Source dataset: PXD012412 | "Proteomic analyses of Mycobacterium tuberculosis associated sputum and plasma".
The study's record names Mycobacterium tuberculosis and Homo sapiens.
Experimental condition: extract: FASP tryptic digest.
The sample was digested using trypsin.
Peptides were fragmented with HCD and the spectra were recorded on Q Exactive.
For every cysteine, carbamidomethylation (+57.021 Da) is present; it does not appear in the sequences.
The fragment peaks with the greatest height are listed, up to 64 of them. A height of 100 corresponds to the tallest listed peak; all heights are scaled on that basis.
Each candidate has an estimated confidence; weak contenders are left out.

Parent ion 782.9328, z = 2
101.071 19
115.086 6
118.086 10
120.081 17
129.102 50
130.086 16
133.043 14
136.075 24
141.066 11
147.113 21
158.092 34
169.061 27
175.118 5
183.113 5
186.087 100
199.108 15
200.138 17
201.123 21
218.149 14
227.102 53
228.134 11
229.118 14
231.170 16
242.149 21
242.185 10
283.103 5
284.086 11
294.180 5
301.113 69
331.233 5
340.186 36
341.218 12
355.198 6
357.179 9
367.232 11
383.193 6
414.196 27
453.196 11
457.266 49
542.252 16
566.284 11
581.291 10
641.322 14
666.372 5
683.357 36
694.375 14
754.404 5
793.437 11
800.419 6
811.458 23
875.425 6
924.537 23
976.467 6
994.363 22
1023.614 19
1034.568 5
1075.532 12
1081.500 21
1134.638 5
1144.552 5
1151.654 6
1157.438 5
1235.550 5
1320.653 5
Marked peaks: 118.086 y1 +V | 231.170 y2 +L | 457.266 y4 +PE | 683.357 y6 +PE | 811.458 y7 +K | 924.537 y8 +L | 1023.614 y9 +V | 1151.654 y10 +Q | 186.087 b2 +NA | 301.113 b3 +D | 414.196 b4 +L | 542.252 b5 +Q | 641.322 b6 +V | 754.404 b7 +L | 793.437 y7-H2O | 1134.638 y10-NH3 | 169.061 b2-NH3 | 283.103 b3-H2O | 284.086 b3-NH3 | 158.092 a2 | 199.108 int(PE-CO) | 200.138 int(QV-CO) | 201.123 int(DL-CO) | 227.102 int(PE) | 228.134 int(QV) | 229.118 int(DL) | 242.149 int(LQ) | 242.185 int(LK) | 340.186 int(PEL) | 341.218 int(LQV) | 355.198 int(KPE) | 453.196 int(PEPE) | 566.284 int(PEPEL) | 101.071 immonium Q
Possible peptides:
- NADLQVLKPEPELV	very high
Modified residues: none
Theoretical neutral mass: 1563.8508 Da
Matched intensity: 69%
Cleavages seen: 10 of 13
From protein: Polymeric immunoglobulin receptor (PIGR, P01833)
Species: Homo sapiens
Neutral mass: 1563.851 Da
Order not fixed by the main ion series: N1-A2, P9-E10, P11-E12